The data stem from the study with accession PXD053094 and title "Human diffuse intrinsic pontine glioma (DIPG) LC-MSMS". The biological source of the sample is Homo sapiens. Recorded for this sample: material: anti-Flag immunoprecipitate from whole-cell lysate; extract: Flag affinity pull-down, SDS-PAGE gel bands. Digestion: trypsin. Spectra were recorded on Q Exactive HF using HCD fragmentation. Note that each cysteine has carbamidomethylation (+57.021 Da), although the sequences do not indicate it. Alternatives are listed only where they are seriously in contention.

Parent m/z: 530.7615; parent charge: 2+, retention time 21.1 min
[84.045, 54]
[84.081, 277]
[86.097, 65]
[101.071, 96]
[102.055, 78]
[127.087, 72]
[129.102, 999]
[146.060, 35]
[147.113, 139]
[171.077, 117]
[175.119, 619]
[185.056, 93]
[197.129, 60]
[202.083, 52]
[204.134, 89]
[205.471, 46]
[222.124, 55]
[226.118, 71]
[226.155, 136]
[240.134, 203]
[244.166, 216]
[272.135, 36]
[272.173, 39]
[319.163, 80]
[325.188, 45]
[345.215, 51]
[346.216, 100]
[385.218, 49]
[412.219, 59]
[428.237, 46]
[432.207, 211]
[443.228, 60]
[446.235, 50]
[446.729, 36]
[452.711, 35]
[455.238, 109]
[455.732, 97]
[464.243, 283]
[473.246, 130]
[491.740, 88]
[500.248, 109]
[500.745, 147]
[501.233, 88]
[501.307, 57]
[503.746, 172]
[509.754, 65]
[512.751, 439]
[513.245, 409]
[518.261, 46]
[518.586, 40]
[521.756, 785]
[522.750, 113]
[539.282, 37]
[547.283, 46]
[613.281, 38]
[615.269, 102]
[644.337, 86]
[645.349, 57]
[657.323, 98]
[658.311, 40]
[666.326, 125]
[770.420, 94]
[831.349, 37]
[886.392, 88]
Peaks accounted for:
mz,ion
175.119,y1
473.246,y7(2+)
385.218,b3
500.248,b4
615.269,b5
886.392,b7
272.135,y2-H2O
428.237,y3-H2O
464.243,y7-H2O(2+)
521.756,precursor-H2O(2+)
86.097,L/I immonium
Plausible peptides:
* DLRDDRDR 0.90
Precursor error: +2.6 ppm
Explained intensity: 27%
From protein: Eukaryotic translation initiation factor 3 subunit A (EIF3A, Q14152)